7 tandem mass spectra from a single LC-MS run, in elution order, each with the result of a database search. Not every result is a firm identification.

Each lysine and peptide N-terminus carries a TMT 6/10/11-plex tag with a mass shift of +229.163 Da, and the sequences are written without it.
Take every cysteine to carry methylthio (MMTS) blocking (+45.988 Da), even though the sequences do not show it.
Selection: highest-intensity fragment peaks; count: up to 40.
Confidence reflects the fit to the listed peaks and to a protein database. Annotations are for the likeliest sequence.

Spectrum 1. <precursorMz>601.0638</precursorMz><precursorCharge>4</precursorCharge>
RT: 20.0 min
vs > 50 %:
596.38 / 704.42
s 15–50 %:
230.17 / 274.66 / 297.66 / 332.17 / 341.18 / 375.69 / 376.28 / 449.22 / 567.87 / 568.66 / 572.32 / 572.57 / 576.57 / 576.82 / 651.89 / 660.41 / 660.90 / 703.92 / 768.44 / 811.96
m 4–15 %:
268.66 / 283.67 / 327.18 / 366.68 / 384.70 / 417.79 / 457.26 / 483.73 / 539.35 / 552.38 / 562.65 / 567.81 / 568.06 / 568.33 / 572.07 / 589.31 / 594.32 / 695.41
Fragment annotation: 376.28 y1 +K; 417.79 y3²⁺ +TK; 539.35 y6²⁺ +GSV; 567.87 y7²⁺ +G; 596.38 y8²⁺ +G; 660.41 y9²⁺ +Q; 703.92 y10²⁺ +S; 651.89 y9-NH3²⁺; 695.41 y10-NH3²⁺; 457.26 b3-H3PO4; 594.32 b4-H3PO4; 297.66 b4-H3PO4²⁺; 341.18 b5-H3PO4²⁺; 384.70 b6-H3PO4²⁺; 230.17 intact tag; 660.90 y9²⁺ isotope; 704.42 y10²⁺ isotope
Candidates, best first:
- ASS[Phospho]HSSQSQGGGSVTKK selected as M+1 - 0.40
- AS[Phospho]SHSSQSQGGGSVTKK selected as M+1 - 0.40
- ASSHS[Phospho]SQSQGGGSVTKK selected as M+1 - 0.05
The peaks do not settle the modification site.

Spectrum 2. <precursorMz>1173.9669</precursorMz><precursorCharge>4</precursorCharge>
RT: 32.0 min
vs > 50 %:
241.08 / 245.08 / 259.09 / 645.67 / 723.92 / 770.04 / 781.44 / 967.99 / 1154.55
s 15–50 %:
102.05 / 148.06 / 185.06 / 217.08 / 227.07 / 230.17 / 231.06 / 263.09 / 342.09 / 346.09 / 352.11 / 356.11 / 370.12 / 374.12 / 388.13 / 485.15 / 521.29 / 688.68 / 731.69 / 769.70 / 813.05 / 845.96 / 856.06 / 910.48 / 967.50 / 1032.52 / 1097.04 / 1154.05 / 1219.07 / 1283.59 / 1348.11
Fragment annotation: no assignments
Candidates, best first: no confident match

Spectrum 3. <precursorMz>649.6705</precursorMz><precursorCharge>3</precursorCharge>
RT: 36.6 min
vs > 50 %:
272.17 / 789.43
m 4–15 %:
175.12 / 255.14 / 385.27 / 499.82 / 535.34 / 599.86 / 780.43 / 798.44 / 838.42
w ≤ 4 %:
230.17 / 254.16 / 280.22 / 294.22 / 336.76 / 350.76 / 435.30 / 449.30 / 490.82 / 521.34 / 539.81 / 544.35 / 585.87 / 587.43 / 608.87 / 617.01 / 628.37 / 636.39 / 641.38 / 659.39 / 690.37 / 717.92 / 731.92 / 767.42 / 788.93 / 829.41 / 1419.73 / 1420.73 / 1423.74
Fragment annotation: 175.12 y1 +R; 272.17 y2 +P; 587.43 b1 +K; 294.22 b1²⁺; 350.76 b2²⁺ +I; 838.42 b10²⁺; 254.16 y2-H2O; 255.14 y2-NH3; 385.27 b3-H2O²⁺; 449.30 b4-H2O²⁺; 499.82 b5-H3PO4²⁺; 539.81 b5-H2O²⁺; 535.34 b6-H3PO4²⁺; 599.86 b7-H3PO4²⁺; 690.37 b8-H2O²⁺; 731.92 b9-H3PO4²⁺; 789.43 b10-H3PO4²⁺; 829.41 b10-H2O²⁺; 617.01 parent-H3PO4³⁺; 230.17 intact tag
Candidates, best first:
- KISQT[Phospho]AQ[Deamidated]TYDPR - 0.70
- KIS[Phospho]QTAQTYDPR selected as M+1 - 0.10
- none of these - 0.20

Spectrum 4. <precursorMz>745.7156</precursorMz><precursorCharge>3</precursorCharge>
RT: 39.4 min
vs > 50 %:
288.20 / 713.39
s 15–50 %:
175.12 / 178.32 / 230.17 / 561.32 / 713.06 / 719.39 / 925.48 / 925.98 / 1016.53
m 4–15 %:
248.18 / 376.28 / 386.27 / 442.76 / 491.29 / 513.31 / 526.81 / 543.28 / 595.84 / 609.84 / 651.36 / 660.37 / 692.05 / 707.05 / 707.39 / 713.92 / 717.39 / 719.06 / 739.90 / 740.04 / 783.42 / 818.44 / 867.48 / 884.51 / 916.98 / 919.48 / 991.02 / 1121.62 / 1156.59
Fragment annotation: 175.12 y1 +R; 288.20 y2 +I; 660.37 y6; 717.39 y7 +G; 818.44 y8 +T; 919.48 y9 +T; 1016.53 y10 +P; 386.27 b1 +R; 884.51 b7; 442.76 b7²⁺; 491.29 b8²⁺ +P; 526.81 b9²⁺ +A; 543.28 y11-H3PO4²⁺; 1156.59 y12-H3PO4; 867.48 b7-NH3; 1121.62 b10-H3PO4; 561.32 b10-H3PO4²⁺; 609.84 b11-H3PO4²⁺; 925.48 b18-H3PO4²⁺; 713.06 parent-H3PO4³⁺; 740.04 parent-NH3³⁺; 230.17 intact tag; 713.39 parent-H3PO4³⁺ isotope; 925.98 b18-H3PO4²⁺ isotope
Candidates, best first:
- RLPSGSGPAS[Phospho]PTTGSAVDIR - 0.99

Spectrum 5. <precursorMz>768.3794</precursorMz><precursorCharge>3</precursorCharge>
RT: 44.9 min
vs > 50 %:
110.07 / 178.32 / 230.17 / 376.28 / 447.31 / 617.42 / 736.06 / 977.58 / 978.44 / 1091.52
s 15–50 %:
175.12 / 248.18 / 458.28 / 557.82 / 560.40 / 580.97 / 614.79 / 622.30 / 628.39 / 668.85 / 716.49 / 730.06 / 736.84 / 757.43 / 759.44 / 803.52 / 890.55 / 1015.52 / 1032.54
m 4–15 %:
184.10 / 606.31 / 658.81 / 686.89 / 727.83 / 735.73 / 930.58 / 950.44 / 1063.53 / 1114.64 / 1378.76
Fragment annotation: 376.28 y1 +K; 447.31 y2 +A; 560.40 y3 +L; 617.42 y4 +G; 716.49 y5 +V; 803.52 y6 +S; 890.55 y7 +S; 977.58 y8 +S; 1114.64 y9 +H; 557.82 y9²⁺; 622.30 b3 +YNN[Deamidated]; 978.44 b7-H3PO4; 1091.52 b8-H3PO4; 614.79 b9-H3PO4²⁺; 735.73 parent-H3PO4³⁺; 110.07 H immonium; 230.17 intact tag
Candidates, best first:
- YNN[Deamidated]GS[Phospho]TELHSSSVGLAK - 0.80
- YN[Deamidated]NGS[Phospho]TELHSSSVGLAK - 0.10

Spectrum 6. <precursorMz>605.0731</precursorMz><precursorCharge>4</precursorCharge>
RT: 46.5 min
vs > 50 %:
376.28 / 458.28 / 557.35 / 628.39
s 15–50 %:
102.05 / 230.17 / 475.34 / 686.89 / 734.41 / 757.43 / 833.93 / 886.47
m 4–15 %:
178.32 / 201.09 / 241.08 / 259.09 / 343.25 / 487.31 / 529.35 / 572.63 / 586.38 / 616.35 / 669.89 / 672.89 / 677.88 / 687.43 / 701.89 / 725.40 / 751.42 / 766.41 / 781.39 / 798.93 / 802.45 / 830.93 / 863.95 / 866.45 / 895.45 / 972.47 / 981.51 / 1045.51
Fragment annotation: 376.28 y1 +K; 475.34 y2 +V; 1045.51 y6; 701.89 y7²⁺ +K; 766.41 y8²⁺ +E; 830.93 y9²⁺ +E; 895.45 y10²⁺ +E; 343.25 b1 +I; 458.28 b2 +D; 557.35 b3 +V; 628.39 b4 +A; 757.43 b5 +E; 886.47 b6 +E; 686.89 b8²⁺ +EK; 586.38 y3-H2O; 677.88 b8-H2O²⁺; 529.35 a3; 201.09 int. AE; 241.08 int. EE-H2O; 259.09 int. EE; 487.31 int. EK; 616.35 int. EEK; 102.05 E immonium; 230.17 intact tag
Candidates, best first:
- IDVAEEEKYDM[Dioxidation]EVK - 0.90

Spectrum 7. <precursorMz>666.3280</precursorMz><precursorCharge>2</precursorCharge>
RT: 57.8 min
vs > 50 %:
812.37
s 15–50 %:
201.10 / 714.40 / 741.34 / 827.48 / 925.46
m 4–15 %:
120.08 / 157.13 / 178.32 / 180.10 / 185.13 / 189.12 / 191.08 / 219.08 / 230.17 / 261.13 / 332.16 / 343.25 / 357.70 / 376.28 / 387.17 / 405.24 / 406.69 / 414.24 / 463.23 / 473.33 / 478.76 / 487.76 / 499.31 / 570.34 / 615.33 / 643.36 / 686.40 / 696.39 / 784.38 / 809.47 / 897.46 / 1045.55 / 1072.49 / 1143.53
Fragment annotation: 189.12 y2 +LG; 343.25 b1 +I; 741.34 b5; 812.37 b6 +A; 925.46 b7 +L; 1072.49 b8 +M[Oxidation]; 1143.53 b9 +A; 499.31 b3-H3PO4; 643.36 b5-H3PO4; 714.40 b6-H3PO4; 827.48 b7-H3PO4; 1045.55 b9-H3PO4; 784.38 a6; 897.46 a7; 157.13 int. AL-CO; 185.13 int. AL; 191.08 int. M[Oxidation]A-CO; 219.08 int. M[Oxidation]A; 261.13 int. LM[Oxidation]; 332.16 int. ALM[Oxidation]; 230.17 intact tag
Candidates, best first:
- ISS[Phospho]SGALM[Oxidation]ALG - 0.45
- IS[Phospho]SSGALM[Oxidation]ALG - 0.35
- ISSS[Phospho]GALM[Oxidation]ALG - 0.20
The peaks do not settle the modification site.

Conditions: Sample: Mus musculus. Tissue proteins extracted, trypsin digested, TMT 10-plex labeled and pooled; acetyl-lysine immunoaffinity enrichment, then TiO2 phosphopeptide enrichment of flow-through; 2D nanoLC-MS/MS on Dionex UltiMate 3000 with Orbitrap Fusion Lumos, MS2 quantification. The sample: strain: C57BL/6J; material: quadriceps muscle; extract: TiO2 phosphopeptide enrichment (acetyl-lysine flow-through); sex: female; mixed groups: young, aged, aged + Corylin, pooled reference. Protease for the digest: trypsin. Spectra were acquired on Orbitrap Fusion Lumos.